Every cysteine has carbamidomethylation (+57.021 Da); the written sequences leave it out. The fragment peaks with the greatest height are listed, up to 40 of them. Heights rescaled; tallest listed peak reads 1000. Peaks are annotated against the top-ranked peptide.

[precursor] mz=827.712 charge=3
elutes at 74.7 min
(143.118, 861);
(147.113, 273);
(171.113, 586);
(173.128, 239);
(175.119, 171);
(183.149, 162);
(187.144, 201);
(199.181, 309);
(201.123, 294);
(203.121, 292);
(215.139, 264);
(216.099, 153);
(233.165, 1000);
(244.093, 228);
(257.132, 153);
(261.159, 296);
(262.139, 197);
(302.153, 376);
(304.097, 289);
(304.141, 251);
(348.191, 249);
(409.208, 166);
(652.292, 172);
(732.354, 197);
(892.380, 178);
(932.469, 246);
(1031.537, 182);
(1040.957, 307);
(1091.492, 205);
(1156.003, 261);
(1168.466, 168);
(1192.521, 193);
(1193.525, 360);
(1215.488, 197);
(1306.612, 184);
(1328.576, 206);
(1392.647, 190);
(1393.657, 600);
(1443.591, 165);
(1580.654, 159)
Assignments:
  147.11 y1 +K
  262.14 y2 +D
  409.21 y3 +F
  652.29 y5 +NE
  1215.49 y10
  1328.58 y11 +L
  1443.59 y12 +D
  1580.65 y13 +H
  1040.96 y17(2+)
  1156.00 y19(2+) +MV
  171.11 b2 +AV
  302.15 b3 +M
  143.12 a2
Best candidate: AVMVSHYIHDLS[Dehydrated]SEMFNEFDK (very low) or AVMVSHYIHDLSS[Dehydrated]EMFNEFDK (very low) or AVMVSHYIHDLSSE[Dehydrated]MFNEFDK (very low)

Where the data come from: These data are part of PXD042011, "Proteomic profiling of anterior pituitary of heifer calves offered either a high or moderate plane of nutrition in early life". The sample material stems from Bos taurus. The peptides come from proteins digested with trypsin. Recorded with HCD fragmentation (instrument: Q Exactive HF).